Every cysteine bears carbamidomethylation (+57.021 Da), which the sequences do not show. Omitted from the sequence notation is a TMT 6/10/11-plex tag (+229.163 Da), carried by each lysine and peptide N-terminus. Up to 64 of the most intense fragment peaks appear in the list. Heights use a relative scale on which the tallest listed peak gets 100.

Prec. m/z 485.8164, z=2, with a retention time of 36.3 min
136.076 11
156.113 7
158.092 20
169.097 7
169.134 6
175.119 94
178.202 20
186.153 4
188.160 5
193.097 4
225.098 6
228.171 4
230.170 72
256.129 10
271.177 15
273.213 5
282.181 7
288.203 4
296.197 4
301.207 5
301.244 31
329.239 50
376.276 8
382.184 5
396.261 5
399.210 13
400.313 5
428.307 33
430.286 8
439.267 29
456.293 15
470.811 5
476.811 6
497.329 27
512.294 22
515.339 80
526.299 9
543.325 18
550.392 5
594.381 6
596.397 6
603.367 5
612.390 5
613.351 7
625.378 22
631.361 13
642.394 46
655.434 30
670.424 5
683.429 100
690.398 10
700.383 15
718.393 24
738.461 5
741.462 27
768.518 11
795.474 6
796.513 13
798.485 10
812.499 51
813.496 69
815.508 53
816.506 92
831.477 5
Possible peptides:
  VVSPALR (confidence 0.99)
PTMs: only the fixed ones | Monoisotopic mass: 969.6174 Da | Mass error: +0.9 ppm | Matched intensity: 56% | Bond coverage: 6 of 6 | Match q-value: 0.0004 | Source protein: Importin subunit alpha-5 (Kpna1, Q60960)
Annotated peaks:
y1-17	158.092
int PA	169.097
y1	175.119
cleaved tag	230.170
int SPA	256.129
y2-17	271.177
int PAL	282.181
y2	288.203
a1	301.244
b1	329.239
a2	400.313
b2	428.307
y4-17	439.267
y4	456.293
p-18^2	476.811
b3-18	497.329
b3	515.339
y5-17	526.299
y5	543.325
b4-18	594.381
b4	612.390
y6	642.394
a5	655.434
b5	683.429
a6	768.518
b6	796.513

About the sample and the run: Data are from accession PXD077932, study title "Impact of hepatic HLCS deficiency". The sample was prepared from Mus musculus. The sample: run type: fraction series; material: liver; genotype: Hlcs floxed; time: 24 h fasted; tmt mix: eGFP-injected control and iCre-injected Hlcs liver knockout; fraction: 3. Digest: trypsin. Mass spectrometer: Orbitrap Fusion Lumos. Fragmentation method: HCD.